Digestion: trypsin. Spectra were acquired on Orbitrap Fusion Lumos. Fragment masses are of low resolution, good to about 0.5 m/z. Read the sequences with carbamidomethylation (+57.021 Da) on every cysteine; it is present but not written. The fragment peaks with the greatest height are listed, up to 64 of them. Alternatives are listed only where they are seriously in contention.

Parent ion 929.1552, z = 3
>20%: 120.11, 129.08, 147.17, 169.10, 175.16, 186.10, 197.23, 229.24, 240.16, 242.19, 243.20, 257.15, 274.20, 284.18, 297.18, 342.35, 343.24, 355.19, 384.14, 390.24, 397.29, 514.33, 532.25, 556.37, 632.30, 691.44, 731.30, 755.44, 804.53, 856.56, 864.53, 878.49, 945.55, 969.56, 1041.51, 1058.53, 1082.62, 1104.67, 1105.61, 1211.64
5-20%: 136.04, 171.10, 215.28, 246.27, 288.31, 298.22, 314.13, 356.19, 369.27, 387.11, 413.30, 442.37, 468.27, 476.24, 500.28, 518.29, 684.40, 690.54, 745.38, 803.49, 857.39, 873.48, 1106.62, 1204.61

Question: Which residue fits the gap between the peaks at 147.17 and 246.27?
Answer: The distance between the peaks is 99.10, which fits the residue mass of valine (V), 99.07.

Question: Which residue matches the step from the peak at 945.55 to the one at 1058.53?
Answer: The gap comes to 112.98. The residue that fits is leucine or isoleucine (L/I), residue mass 113.08.

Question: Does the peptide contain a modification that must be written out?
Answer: Yes, the peptide is modified: oxidation on M13.

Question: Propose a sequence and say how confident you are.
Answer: GQKPAEGYNIQQM(ox)LEILTAQNVPVK (secure, 99%)

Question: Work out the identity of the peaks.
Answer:
129.08 y1-H2O
136.04 immonium Y
147.17 y1
169.10 b2-NH3
186.10 b2
246.27 y2
297.18 b3-NH3
314.13 b3
343.24 y3
442.37 y4
556.37 y5
684.40 y6
731.30 b13^2+
755.44 y7
856.56 y8
857.39 y8 M+1
864.53 y15^2+
945.55 b9
969.56 y9
1041.51 b10-NH3
1058.53 b10
1082.62 y10
1211.64 y11

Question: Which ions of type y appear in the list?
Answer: y1, y2, y3, y4, y5, y6, y7, y8, y9, y10, y11 and y15.